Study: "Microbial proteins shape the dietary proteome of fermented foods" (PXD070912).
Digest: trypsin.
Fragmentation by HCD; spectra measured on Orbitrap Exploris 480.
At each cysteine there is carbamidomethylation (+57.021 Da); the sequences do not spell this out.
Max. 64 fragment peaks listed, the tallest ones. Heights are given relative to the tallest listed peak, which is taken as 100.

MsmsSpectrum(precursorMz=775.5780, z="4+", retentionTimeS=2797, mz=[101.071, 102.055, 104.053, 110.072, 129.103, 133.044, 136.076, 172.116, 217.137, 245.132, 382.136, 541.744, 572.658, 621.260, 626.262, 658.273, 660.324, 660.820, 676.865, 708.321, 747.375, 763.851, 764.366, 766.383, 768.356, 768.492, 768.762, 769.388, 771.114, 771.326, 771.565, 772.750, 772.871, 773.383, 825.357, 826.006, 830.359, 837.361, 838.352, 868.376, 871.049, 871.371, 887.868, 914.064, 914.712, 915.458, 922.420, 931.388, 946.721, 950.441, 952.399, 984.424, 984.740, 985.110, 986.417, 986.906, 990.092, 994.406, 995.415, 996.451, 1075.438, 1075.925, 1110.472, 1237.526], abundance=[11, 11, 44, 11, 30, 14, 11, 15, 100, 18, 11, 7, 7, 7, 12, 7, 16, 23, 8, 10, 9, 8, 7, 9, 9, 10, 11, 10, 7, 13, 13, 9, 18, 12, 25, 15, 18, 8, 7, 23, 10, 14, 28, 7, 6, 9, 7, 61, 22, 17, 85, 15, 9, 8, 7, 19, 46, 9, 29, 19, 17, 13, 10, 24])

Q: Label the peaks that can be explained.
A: a2 (217.137), y24^3 (952.399), y16^2 (931.388), y25^3 (990.092), immonium M (104.053), y17^2 (995.415), y15^2 (887.868), y21^3 (825.357), y21^2 (1237.526), y8 (868.376), y17-17^2 (986.906), y14^2 (830.359), b2 (245.132), b8 (950.441), y18^2 (1075.438), immonium C(cam) (133.044), prec-17^4 (771.326), b5 (626.262), DEH internal (382.136), immonium H (110.072), immonium E (102.055), immonium Q (101.071), y12^2 (708.321), b9 (1110.472), y22^3 (871.049), y13-18^2 (763.851), b7 (837.361), y23^3 (914.064), y16^3 (621.260), y17-18^2 (986.417)

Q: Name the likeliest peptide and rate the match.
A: MIDEHPNLCQSDDECMKKGSGNFCAR
Confidence: confident

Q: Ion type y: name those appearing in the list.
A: y8, y12, y14, y15, y16, y17, y18, y21, y22, y23, y24 and y25.